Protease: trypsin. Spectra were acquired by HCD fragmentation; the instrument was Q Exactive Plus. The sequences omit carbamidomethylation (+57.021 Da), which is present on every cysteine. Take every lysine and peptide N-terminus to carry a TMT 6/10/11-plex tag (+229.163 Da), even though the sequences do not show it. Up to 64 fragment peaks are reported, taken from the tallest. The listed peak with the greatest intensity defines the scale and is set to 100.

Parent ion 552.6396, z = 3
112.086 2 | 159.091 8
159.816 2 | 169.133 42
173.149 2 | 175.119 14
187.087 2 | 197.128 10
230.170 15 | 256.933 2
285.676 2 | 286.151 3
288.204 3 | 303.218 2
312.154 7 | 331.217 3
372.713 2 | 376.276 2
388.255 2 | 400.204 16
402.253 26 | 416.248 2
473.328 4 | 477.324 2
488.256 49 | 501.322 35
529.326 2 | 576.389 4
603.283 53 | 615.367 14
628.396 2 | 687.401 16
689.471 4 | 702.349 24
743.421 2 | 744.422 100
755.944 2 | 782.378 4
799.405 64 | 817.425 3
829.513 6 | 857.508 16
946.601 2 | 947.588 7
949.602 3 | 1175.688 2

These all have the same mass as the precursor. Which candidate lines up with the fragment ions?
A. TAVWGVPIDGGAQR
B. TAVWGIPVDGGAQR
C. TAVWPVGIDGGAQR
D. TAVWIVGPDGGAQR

B, namely TAVWGIPVDGGAQR. The b and y ions that match come to 8 for A, 12 for B, 7 for C and 7 for D.

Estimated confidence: very strong, 99%
Peak annotations: imm. R-NH3 at 112.09, imm. W at 159.09, int PV-CO at 169.13, y1+ at 175.12, int PV at 197.13, cleaved tag at 230.17, y2-NH3+ at 286.15, int PVD at 312.15, b1+ at 331.22, y8++ at 400.20, b2+ at 402.25, a3+ at 473.33, y5+ at 488.26, b3+ at 501.32, y6+ at 603.28, b4+ at 687.40, y7+ at 702.35, b5+ at 744.42, y8-NH3+ at 782.38, y8+ at 799.41, a6+ at 829.51, b6+ at 857.51